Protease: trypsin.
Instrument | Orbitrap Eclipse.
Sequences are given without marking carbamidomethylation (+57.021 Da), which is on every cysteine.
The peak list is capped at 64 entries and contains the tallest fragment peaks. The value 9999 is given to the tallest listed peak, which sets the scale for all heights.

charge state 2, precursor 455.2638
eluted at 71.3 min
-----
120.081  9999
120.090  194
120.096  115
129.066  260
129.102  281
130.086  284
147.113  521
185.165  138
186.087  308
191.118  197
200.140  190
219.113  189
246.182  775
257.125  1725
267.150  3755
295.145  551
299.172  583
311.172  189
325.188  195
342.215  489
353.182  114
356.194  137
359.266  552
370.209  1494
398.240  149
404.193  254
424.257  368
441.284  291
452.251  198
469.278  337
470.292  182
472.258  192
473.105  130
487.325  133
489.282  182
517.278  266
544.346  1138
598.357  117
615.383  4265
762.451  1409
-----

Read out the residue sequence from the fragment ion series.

Taking the precursor at m/z 455.2638 with its charge of 2+, we get a neutral mass of 908.513 Da.

Here is the y series, read from the C-terminus and starting from water plus a proton (19.018):
y1 147.113: +128.095 = K
y2 246.182: +99.069 = V
y3 359.266: +113.084 = L/I
y4 487.325: +128.059 = Q
y5 544.346: +57.021 = G
y6 615.383: +71.037 = A
y7 762.451: +147.068 = F
MH+ exceeds the last y ion by 147.07, corresponding to F

The match is the peptide FFAGQLVK. Its calculated mass is 908.512 Da. The ladders do not distinguish L from I.

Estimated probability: 99%
Ion assignments: 120.081 is imm F, 129.066 is int(AG), 129.102 is y1-H2O, 130.086 is y1-NH3, 147.113 is y1, 186.087 is int(GQ), 191.118 is int(FA-CO), 219.113 is int(FA), 246.182 is y2, 257.125 is int(AGQ), 267.150 is a2, 295.145 is b2, 299.172 is int(GQL), 359.266 is y3, 370.209 is int(AGQL), 398.240 is int(GQLV), 404.193 is int(FAGQ), 487.325 is y4, 544.346 is y5, 598.357 is y6-NH3, 615.383 is y6, 762.451 is y7